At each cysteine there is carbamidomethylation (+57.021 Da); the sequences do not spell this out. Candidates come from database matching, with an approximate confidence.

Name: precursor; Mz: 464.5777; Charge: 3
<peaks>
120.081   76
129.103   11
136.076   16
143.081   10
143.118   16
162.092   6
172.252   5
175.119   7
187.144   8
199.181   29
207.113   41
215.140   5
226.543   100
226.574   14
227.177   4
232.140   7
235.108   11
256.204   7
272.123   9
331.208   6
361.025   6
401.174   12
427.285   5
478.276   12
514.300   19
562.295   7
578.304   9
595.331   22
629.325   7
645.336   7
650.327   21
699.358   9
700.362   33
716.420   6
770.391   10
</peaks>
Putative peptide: RPVGQGFGDFVGR
Reliability: 0.99
Formula: C62H94N20O17; Calculated monoisotopic mass: 1390.7106 Da; Backbone bonds with an ion: 6 of 12; Source protein: L-type lectin-like domain-containing protein (FOMPIDRAFT_1023801, S8E5T3); Neutral mass: 1390.711 Da; Order not shown by the fragments: R1-G6, G8-D9
Explained peaks:
<peaks>
120.081   76 [imm(F)]
129.103   11 [?]
136.076   16 [?]
143.081   10 [?]
143.118   16 [?]
162.092   6 [?]
172.252   5 [?]
175.119   7 [y1]
187.144   8 [?]
199.181   29 [?]
207.113   41 [?]
215.140   5 [?]
226.543   100 [?]
226.574   14 [?]
227.177   4 [?]
232.140   7 [y2]
235.108   11 [?]
256.204   7 [?]
272.123   9 [?]
331.208   6 [y3]
361.025   6 [?]
401.174   12 [?]
427.285   5 [?]
478.276   12 [y4]
514.300   19 [?]
562.295   7 [?]
578.304   9 [b6-NH3]
595.331   22 [b6]
629.325   7 [?]
645.336   7 [?]
650.327   21 [y6]
699.358   9 [?]
700.362   33 [?]
716.420   6 [?]
770.391   10 [?]
</peaks>

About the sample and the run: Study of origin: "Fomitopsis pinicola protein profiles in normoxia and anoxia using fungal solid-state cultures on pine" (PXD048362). Sample species: Fomitopsis pinicola. Proteolysis: trypsin. The data come from Orbitrap Exploris 480.